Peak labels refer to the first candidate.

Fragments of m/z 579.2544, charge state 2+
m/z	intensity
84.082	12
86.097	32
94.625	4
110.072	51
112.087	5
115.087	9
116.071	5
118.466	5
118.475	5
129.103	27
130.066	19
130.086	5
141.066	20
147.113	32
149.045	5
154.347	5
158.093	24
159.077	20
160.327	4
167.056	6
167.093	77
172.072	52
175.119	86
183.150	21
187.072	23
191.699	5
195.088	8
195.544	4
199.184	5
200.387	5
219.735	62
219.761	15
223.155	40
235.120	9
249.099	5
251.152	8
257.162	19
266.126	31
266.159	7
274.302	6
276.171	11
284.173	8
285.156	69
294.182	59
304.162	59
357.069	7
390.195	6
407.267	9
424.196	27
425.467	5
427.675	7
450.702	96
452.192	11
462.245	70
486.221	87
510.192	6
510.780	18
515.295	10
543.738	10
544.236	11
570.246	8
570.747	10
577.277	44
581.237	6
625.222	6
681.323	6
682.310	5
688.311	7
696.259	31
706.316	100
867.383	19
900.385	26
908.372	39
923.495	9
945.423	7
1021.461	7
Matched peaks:
110.07: H immonium
112.09: R-NH3 immonium
158.09: y1-NH3
159.08: a2
175.12: y1
187.07: b2
266.13: internal AH[Carbamidomethyl]
276.17: y2
424.20: a4
450.70: y6 2+
452.19: b4
462.25: y3
486.22: y7 2+
510.19: internal DAH[Carbamidomethyl]E
543.74: y8 2+
544.24: y8 2+ iso1
570.25: p-H2O 2+
570.75: p-NH3 2+
577.28: y4
581.24: b5
688.31: y5-H2O
696.26: b6
706.32: y5
900.39: y6
Proposed sequence: ADAH[Carbamidomethyl]EDWTR
ID confidence: high
Share of listed intensity explained: 47% | Taxon: Drosophila melanogaster | Measured neutral mass: 1156.494 Da | Residues whose order the peaks leave open: none

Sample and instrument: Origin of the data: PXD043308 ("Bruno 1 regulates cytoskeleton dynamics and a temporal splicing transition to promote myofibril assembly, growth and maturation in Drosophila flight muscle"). Taxon: Drosophila melanogaster. Conditions of this sample: material: flight muscle. Protease for the digest: trypsin. The instrument in this experiment was Q Exactive HF; ions were fragmented by HCD.